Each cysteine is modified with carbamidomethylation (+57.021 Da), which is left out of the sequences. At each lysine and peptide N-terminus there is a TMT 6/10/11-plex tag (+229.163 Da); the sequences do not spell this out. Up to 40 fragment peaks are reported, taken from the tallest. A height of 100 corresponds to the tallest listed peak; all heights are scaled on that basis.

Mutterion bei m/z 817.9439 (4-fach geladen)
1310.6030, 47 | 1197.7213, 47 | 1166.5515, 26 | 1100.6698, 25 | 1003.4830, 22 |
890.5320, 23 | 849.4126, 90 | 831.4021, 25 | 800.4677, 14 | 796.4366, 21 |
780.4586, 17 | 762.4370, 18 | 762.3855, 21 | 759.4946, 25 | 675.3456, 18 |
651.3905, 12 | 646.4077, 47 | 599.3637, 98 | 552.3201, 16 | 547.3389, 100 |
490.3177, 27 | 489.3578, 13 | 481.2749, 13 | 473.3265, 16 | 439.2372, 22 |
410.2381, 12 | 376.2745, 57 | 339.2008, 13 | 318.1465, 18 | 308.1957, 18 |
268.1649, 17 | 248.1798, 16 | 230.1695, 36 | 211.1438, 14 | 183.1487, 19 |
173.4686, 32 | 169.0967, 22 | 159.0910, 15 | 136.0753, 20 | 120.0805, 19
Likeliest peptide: ESTQSSPGYGSPLGAAAPALPPIMLVGNK (confidence 0.99)
Molecular formula: C140[13C]8H240N34[15N]2O44S
Calculated mass: 3267.7579 Da
Precursor mass error: -3.5 ppm
Share of listed intensity explained: 84%
Bond coverage: 14 of 28
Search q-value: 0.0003
Source protein: Ras-like protein (CTHT_0051640, G0SDF9)
Position in protein: 109-137
Taxon: Chaetomium thermophilum
Neutral mass: 3267.746 Da
Fragment matches:
136.08	imm. Y
169.10	internal AP
183.15	internal PL-CO
211.14	internal PL
230.17	whole tag
268.16	internal PLG
308.20	internal LPP
318.15	internal PGY
339.20	internal PLGA
376.27	y1
410.24	internal PLGAA
439.24	internal PPIM
481.27	internal PLGAAA
490.32	y2
547.34	y3
552.32	internal PPIML
599.36	y9 2+
646.41	y4
651.39	internal PPIMLV
675.35	b4
759.49	y5
762.39	b5
831.40	b6-H2O
849.41	b6
890.53	y6
1003.48	b8
1100.67	y8
1166.55	b9
1197.72	y9
1310.60	b11

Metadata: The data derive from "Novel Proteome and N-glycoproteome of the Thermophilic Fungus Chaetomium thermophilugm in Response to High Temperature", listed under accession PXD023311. The sample under study is from Thermochaetoides thermophila. Sample details: strain: CGMCC 3.17990; material: mycelium; medium: CCM medium; time: 3 days growth; temperature: 30, 50 and 55 °C mixed in one TMT set; fraction: 1. Protease used: trypsin. Run on Q Exactive Plus, fragmented with HCD.